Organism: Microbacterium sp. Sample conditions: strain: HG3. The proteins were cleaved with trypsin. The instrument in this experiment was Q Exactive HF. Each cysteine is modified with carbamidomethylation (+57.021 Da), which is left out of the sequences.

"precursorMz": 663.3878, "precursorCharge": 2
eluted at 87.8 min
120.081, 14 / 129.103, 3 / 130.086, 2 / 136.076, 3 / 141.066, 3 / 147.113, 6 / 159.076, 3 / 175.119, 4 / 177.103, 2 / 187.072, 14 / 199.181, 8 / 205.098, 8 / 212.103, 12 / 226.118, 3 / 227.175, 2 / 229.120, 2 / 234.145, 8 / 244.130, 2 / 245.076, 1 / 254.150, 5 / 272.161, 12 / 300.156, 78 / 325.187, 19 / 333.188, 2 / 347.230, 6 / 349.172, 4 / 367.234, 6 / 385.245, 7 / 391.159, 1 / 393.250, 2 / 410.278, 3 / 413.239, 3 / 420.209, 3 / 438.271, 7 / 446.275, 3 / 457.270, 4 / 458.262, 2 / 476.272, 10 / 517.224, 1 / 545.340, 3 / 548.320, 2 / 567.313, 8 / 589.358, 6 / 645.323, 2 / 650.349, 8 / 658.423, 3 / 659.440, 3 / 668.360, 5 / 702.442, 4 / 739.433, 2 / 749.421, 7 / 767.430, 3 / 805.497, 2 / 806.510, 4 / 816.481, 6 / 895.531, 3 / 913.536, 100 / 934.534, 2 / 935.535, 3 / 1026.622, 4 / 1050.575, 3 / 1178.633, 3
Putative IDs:
1) ADLIPNLIETVK	85%
2) ADLLPNLIETVK	10%
I/L variants: identical fragment masses.
Modified residues: none | Elemental formula: C60H104N14O19 | Monoisotopic mass: 1324.7602 Da | Precursor mass error: +0.6 ppm | Intensity explained: 72% | Cleavages seen: 9 of 11 | Neutral mass: 1324.761 Da
What each peak is, taking the likeliest candidate: y1-H2O+ (129.103); y1-NH3+ (130.086); y1+ (147.113); a2+ (159.076); b2+ (187.072); LI-CO internal (199.181); PN internal (212.103); LI internal (227.175); DL internal (229.120); a3+ (272.161); b3+ (300.156); IPN internal (325.187); y3+ (347.230); a4+ (385.245); b4+ (413.239); LIPN internal (438.271); y8++ (457.270); y4-H2O+ (458.262); y4+ (476.272); PNLIE internal (567.313); y5+ (589.358); PNLIET internal (668.360); y6+ (702.442); y7+ (816.481); y8-H2O+ (895.531); y8+ (913.536); y9+ (1026.622)
Further peaks fit a co-eluting peptide: FGADEFLVLSAR (2+), giving y1+ (175.119); b2+ (205.098); y3+ (333.188); b4+ (391.159); y4+ (446.275); y5+ (545.340); y6+ (658.423); y7+ (805.497); y8+ (934.534)